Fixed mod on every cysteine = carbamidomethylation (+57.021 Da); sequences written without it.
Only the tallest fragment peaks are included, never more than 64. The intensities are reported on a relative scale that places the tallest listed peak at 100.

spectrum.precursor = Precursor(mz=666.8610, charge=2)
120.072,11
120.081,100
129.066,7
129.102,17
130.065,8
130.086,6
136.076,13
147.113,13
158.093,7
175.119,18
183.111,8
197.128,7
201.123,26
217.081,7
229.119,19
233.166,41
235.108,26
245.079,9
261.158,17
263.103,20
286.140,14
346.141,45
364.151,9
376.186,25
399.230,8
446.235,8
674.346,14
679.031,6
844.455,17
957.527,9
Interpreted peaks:
mz,ion
147.113,y1 +K
446.235,y4 +NNA
674.346,y6 +DL
844.455,y8 +GI
957.527,y9 +L
261.158,b2 +IF
376.186,b3 +D
129.102,y1-H2O
130.086,y1-NH3
201.123,y2-NH3
233.166,a2
229.119,internal DL
235.108,internal FD-CO
263.103,internal FD
286.140,internal DLG
120.081,immonium F
Rank 1: IFDLGIDLNNAK
Match confidence: confident
Mods: none
Intensity explained: 69%
Bonds covered: 6 of 11
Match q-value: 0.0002
Source protein: Arabinose 5-phosphate isomerase (kdsD, B4EXK3)
Taxon: Proteus mirabilis
Residues the ladder does not order: I1-F2, G5-I6, D7-L8, N9-A11

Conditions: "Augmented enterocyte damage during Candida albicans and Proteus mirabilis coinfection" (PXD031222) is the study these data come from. The study covers Candida albicans and Proteus mirabilis HI4320. Sample details: strain: HI4320; medium: KBM cell culture medium; treatment: none (unconditioned medium); time: 5 h. The enzyme used for digestion was trypsin. Mass spectrometer: Q Exactive HF.